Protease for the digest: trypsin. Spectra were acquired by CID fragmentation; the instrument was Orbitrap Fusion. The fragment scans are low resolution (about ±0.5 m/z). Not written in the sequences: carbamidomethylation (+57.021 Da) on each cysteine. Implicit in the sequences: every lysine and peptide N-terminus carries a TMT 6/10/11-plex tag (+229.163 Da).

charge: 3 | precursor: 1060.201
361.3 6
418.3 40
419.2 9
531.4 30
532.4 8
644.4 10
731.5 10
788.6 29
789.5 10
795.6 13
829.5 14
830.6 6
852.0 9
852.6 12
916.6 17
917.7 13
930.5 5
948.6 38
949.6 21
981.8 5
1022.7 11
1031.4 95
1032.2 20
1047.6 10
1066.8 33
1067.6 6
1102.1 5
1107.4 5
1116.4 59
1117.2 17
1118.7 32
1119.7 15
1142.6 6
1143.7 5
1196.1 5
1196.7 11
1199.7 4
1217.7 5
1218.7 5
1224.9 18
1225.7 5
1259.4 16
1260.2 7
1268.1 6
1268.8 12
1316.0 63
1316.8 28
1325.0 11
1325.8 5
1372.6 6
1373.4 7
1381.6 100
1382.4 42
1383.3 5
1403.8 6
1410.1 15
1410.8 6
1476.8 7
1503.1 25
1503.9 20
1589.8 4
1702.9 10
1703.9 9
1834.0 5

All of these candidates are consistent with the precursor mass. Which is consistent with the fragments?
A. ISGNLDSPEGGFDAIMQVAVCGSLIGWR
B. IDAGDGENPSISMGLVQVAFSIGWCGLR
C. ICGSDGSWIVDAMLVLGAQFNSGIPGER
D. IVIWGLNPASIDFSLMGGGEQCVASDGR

Chosen: A (ISGNLDSPEGGFDAIMQVAVCGSLIGWR). Count the b and y ions that match: 20 for A, 2 for B, 3 for C and 1 for D.

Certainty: secure
Peaks accounted for: y2 361.3, y3 418.3, y3 isotope 419.2, y4 531.4, y4 isotope 532.4, y5 644.4, y6 731.5, y7 788.6, y7 isotope 789.5, b14^2 or y14^2 795.6, b6 829.5, b6 isotope 830.6, b15^2 852.0, b7 916.6, y8-18 930.5, y8 948.6, y8 isotope 949.6, b18^2 1031.4, y9 1047.6, b19^2 1066.8, b20^2 1116.4, y10 1118.7, y10 isotope 1119.7, b9 1142.6, b9 isotope 1143.7, b21^2 1196.1, y11 1217.7, b22^2 1224.9, b23-18^2 1259.4, b23^2 1268.1, b24-18^2 1316.0, b24^2 1325.0, b25^2 1381.6, b12 1403.8, b26^2 or y27-18^2 1410.1, y13 1476.8, b27^2 1503.1, b15 1702.9, b15 isotope 1703.9, b16 1834.0